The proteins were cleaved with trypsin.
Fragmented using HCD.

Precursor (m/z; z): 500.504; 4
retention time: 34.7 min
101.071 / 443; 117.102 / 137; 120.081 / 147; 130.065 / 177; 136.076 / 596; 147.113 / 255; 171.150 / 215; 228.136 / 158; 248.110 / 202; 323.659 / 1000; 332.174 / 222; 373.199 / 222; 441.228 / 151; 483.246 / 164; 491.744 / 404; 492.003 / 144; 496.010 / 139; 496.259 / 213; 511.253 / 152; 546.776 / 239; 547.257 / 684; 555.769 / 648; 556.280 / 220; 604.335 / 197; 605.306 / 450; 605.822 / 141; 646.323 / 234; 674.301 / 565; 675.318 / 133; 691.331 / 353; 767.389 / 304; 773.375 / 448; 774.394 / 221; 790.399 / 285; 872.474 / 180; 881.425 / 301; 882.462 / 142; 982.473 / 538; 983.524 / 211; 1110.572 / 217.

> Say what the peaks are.
- 147.113: y1
- 767.389: y5
- 881.425: y6
- 982.473: y7
- 491.744: y7^2
- 555.769: y8^2
- 605.306: y9^2
- 691.331: b5
- 790.399: b6
- 556.280: b13^3
- 547.257: y8-NH3^2
- 646.323: y10-NH3^2
- 674.301: b5-NH3
- 773.375: b6-NH3
- 101.071: a1
- 496.010: precursor-H2O^4
- 228.136: int. VQ
- 136.076: imm Y
- 496.259: precursor-H2O^4 M+1

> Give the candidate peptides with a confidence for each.
1. QGRWYVVQTNYDRWK: 99%